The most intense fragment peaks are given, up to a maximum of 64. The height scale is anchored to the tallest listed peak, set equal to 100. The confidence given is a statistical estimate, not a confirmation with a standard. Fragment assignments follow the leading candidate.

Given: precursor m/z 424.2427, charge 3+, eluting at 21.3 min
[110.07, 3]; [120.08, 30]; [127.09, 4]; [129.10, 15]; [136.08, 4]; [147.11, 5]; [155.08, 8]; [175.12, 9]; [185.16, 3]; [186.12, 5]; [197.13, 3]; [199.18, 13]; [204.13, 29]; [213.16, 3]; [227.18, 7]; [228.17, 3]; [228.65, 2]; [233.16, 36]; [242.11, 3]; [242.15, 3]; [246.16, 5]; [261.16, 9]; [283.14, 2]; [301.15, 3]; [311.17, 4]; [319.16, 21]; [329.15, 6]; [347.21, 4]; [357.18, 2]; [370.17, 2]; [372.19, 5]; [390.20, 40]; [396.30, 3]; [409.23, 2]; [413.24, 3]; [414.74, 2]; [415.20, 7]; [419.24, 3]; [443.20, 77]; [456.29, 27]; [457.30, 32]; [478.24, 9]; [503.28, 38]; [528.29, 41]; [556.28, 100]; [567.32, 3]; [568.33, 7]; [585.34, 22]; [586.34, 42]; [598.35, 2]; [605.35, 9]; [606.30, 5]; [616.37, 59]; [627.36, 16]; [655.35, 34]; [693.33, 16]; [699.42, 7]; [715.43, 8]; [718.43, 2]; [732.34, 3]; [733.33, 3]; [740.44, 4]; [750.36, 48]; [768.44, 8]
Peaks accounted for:
mz,ion
129.10,y1-H2O
147.11,y1
185.16,LV-CO internal
186.12,y2-H2O
199.18,II-CO internal
204.13,y2
213.16,LV internal
227.18,II internal
301.15,y3-H2O
319.16,y3
329.15,b3
357.18,IADG internal
372.19,y4-H2O
390.20,y4
413.24,IIAD internal
443.20,b4
503.28,y5
528.29,a5
556.28,b5
598.35,y6-H2O
616.37,y6
627.36,a6
655.35,b6
715.43,y7
740.44,a7
768.44,b7
Possible peptides: {"RGDNLVIIADGK": "99%"}
Mods: none; Chemical formula: C54H95N17O18; Calculated monoisotopic mass: 1269.7041 Da; Precursor error: +1.7 ppm; Cleavages seen: 9 of 11; Protein match: alpha-L-fucosidase (Amuc_0392, B2UNB9); Location: 509-520; Precursor neutral mass: 1269.706 Da

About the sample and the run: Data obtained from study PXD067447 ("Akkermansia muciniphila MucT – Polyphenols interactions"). Taxonomy: Akkermansia muciniphila ATCC BAA-835. The digestion used trypsin. Instrument = Orbitrap Exploris 480; fragmentation = HCD.